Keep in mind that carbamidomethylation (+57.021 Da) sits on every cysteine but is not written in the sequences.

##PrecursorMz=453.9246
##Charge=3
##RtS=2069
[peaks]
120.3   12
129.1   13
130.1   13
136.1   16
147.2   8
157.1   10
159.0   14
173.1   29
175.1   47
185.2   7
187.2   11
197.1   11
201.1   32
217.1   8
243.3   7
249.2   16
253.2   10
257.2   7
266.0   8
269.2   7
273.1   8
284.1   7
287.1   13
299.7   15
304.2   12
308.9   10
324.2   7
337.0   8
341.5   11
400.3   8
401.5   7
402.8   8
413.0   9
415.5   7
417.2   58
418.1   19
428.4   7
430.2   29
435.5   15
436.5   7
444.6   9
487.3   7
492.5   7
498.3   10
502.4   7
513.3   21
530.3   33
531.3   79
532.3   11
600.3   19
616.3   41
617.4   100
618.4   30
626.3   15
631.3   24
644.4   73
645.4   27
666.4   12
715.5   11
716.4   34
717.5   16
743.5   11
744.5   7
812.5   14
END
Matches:
1. GRTDTLVSIIER [0.99]
Molecular formula: C57H102N18O20 | Calculated mass: 1358.7518 Da | Precursor error: +0.1 ppm | Stretches of unproven order: G1-D4
Marked peaks: 175.1 [y1] | 304.2 [y2] | 417.2 [y3] | 530.3 [y4] | 617.4 [y5] | 716.4 [y6] | 430.2 [b4] | 531.3 [b5] | 644.4 [b6] | 743.5 [b7] | 157.1 [y1-H2O] | 400.3 [y3-NH3] | 600.3 [y5-NH3] | 197.1 [b2-NH3] | 626.3 [b6-H2O] | 287.1 [y2-NH3 or a3] | 513.3 [b5-H2O or y4-NH3] | 812.5 [y7-NH3 or b8-H2O] | 418.1 [y3 isotope] | 532.3 [b5 isotope] | 618.4 [y5 isotope] | 645.4 [b6 isotope] | 717.5 [y6 isotope]

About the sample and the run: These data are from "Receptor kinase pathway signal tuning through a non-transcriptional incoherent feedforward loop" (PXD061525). Organism: Arabidopsis thaliana. Recorded for this sample: treatment: mock; material: seedlings; time: 2 h treatment; extract: anti-GFP immunoprecipitate, MAKR5 gel band 60-100 kDa. The enzyme used for digestion was trypsin. Measurements were performed with Orbitrap Fusion as the instrument. Fragment m/z values are accurate only to about 0.5.